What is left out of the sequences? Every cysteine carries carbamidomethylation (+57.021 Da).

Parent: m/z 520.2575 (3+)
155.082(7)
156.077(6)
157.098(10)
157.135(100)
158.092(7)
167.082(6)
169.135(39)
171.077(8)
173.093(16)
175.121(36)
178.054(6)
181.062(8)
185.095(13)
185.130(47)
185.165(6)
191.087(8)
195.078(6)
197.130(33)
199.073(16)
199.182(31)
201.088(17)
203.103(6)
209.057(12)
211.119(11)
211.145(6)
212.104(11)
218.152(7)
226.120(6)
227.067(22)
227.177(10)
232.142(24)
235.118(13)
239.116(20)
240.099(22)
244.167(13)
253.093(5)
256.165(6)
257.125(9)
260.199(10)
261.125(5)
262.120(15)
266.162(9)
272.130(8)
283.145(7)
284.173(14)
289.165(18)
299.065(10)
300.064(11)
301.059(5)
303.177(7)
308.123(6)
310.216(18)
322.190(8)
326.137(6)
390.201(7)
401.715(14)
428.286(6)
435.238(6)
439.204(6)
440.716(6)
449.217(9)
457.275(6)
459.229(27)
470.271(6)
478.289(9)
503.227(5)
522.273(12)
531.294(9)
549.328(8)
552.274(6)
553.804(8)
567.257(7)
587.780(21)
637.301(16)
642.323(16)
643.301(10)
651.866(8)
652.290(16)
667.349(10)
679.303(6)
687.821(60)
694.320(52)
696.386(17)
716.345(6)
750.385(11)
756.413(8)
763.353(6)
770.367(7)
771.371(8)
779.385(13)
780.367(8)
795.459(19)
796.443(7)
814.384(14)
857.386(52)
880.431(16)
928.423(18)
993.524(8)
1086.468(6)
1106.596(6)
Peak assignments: 157.135 = a2 | 687.821 = y12++ | 185.130 = b2 | 175.121 = y1 | 459.229 = y7++ | 587.780 = y10++ | 289.165 = y2 | 401.715 = y6++ | 643.301 = y11-H2O++ | 531.294 = y4 | 158.092 = y1-NH3 | 679.303 = y12-NH3++ | 256.165 = b3
Candidates, best first:
#1 ALAEAADDRDLENR, probability 99%
Modifications: none | Error: +7.9 ppm | Bonds covered: 8 of 13 | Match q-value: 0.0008 | Protein match: U5 small nuclear ribonucleoprotein 200 kDa helicase (A0A8R2R9V3)
Another precursor seems to contribute: QQPVLLTHGDSVHK (3+), giving 257.125 = b2 | 284.173 = y2 | 642.323 = y6 | 779.385 = y7 | 880.431 = y8 | 993.524 = y9

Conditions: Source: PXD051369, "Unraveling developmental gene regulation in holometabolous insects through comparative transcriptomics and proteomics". The sample is from Bombyx mori. Recorded for this sample: material: whole animal; time: egg, freshly laid (white); stage: egg. Protease for the digest: trypsin. Acquisition: HCD on Orbitrap Exploris 480.